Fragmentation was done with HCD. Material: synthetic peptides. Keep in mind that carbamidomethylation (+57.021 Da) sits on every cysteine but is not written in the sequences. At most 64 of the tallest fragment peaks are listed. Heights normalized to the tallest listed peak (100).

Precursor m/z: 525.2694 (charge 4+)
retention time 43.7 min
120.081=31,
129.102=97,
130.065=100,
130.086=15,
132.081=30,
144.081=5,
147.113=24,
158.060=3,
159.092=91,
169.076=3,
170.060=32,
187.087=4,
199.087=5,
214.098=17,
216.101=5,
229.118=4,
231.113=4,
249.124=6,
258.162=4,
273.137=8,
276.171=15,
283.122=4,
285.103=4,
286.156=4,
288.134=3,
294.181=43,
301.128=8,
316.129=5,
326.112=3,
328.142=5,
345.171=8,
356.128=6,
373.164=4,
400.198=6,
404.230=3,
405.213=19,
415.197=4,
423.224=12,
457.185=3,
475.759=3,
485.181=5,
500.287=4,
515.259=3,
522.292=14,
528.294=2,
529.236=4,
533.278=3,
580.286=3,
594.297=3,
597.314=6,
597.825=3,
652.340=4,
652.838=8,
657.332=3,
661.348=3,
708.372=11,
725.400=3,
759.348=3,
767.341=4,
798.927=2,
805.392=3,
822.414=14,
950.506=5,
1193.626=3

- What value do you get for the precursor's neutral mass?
  In daltons, 2097.048, from (m/z − 1.00728) × 4.

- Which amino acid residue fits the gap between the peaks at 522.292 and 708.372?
  Difference 186.080, in line with tryptophan (W) (residue mass 186.079).

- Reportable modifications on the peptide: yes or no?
  No, there is none to report.

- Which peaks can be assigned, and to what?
  y1 +K 147.113
y2 +F 294.181
y3 +E 423.224
y4 +V 522.292
y5 +W 708.372
y6 +N 822.414
y7 +K 950.506
y7^2 475.759
y10 +GSV 1193.626
y10^2 597.314
y11^2 +Q 661.348
y12^2 +K 725.400
y13^2 +F 798.927
b2 +WW 373.164
y1-H2O 129.102
y1-NH3 130.086
y2-H2O 276.171
y3-H2O 405.213
y6-NH3 805.392
y11-H2O^2 652.340
y11-NH3^2 652.838
a2 345.171
internal VE 229.118
internal WV-CO 258.162
internal NW-CO 273.137
internal WV 286.156
internal WE-CO 288.134
internal NW 301.128
internal WE 316.129
internal NWV 400.198
internal FKQ 404.230
internal WVE 415.197
internal VKNW 528.294
immonium F 120.081
immonium W 159.092

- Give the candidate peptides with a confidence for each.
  {"WWEFKQGSVKNWVEFK": "99%"}

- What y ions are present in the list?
  y1, y2, y3, y4, y5, y6, y7, y10, y11, y12 and y13.